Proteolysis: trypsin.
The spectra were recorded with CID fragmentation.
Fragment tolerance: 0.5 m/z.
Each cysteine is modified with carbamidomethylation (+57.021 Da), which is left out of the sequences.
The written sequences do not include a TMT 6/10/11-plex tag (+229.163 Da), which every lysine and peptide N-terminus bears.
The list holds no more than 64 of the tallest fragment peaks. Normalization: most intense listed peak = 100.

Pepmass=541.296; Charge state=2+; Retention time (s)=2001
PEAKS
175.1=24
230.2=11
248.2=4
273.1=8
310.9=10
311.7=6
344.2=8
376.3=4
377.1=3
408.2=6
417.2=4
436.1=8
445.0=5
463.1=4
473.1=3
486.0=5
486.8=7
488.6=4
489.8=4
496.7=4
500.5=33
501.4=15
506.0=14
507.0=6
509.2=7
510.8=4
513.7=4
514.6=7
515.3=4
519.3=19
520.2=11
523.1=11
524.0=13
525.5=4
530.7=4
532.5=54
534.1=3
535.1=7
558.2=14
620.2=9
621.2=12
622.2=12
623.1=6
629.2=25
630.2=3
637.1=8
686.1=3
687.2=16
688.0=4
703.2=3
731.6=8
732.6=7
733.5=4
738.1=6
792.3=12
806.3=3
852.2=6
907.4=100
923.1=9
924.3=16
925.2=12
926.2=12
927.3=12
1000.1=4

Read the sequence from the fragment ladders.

Precursor m/z = 541.296, charge = 2+, neutral mass = 1080.577 Da.

y series, C-terminal residue first, counted from water plus a proton (19.018):
y1 175.1: +156.1 = R
y 524.0: +348.9 = a gap, perhaps W + Y
y 637.1: +113.1 = L/I
The last y ion falls 444.5 short of MH+, which corresponds to a gap, perhaps N + T, or Q + S, after taking off the terminal +229.16

In the b series, reading runs from the N-terminus and begins at a proton (1.007):
b1 344.2: +343.2 = N with the terminal +229.16
b2 445.0: +100.8 = T
b3 558.2: +113.2 = L/I
b4 629.2: +71.0 = A
b5 792.3: +163.1 = Y
b6 907.4: +115.1 = D
Difference between MH+ less water and the last b ion: 156.2 = R

The peptide comes out as NTIAYDR, calculated mass 1080.577 Da. These steps cannot tell L from I.

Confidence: 0.98
Peak identities: 175.1 = y1, 273.1 = y2-NH3, 344.2 = b1, 417.2 = a2, 445.0 = b2, 506.0 = y4-H2O, 524.0 = y4, 532.5 = precursor-H2O++, 558.2 = b3, 620.2 = y5-NH3, 629.2 = b4, 630.2 = b4 M+1, 637.1 = y5, 792.3 = b5, 907.4 = b6